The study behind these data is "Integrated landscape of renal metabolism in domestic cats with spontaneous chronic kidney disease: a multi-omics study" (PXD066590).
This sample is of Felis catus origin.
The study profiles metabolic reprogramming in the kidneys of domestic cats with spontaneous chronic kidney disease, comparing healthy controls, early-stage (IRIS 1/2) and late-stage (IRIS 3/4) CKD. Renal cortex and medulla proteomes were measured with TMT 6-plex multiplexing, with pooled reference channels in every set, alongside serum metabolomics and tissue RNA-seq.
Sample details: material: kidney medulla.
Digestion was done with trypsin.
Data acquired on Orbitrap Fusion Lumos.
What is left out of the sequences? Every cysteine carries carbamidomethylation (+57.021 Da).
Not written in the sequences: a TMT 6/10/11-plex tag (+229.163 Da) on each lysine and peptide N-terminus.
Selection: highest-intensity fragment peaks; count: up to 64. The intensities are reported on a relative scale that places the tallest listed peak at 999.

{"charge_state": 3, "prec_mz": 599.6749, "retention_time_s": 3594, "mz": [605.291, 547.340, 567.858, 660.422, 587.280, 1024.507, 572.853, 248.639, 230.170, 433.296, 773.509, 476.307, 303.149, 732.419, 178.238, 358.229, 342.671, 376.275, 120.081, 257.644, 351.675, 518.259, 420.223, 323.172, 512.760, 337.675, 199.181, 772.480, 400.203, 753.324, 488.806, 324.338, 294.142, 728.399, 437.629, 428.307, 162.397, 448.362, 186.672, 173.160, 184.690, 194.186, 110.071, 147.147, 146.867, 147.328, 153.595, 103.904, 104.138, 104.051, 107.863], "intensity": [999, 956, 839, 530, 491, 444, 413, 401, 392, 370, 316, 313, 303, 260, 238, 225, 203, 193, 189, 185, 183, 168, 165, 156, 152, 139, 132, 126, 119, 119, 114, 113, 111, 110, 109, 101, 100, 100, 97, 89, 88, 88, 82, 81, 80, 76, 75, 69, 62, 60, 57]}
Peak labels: b3 605.291; y3 547.340; y4 660.422; b3-18 587.280; b7 1024.507; whole tag 230.170; y2 433.296; y5 773.509; b1 358.229; y1 376.275; b2 518.259; int(PPPQ) 420.223; int(PPQ) 323.172
Candidate: QCSPPPQLLNGK
Match confidence: 99%
Mods: only the fixed ones; Error: +0.5 ppm; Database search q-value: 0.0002; From protein: Sushi domain-containing protein (CFH, A0ABI7ZF47); Position in protein: 628-639; Protein's organism: Felis catus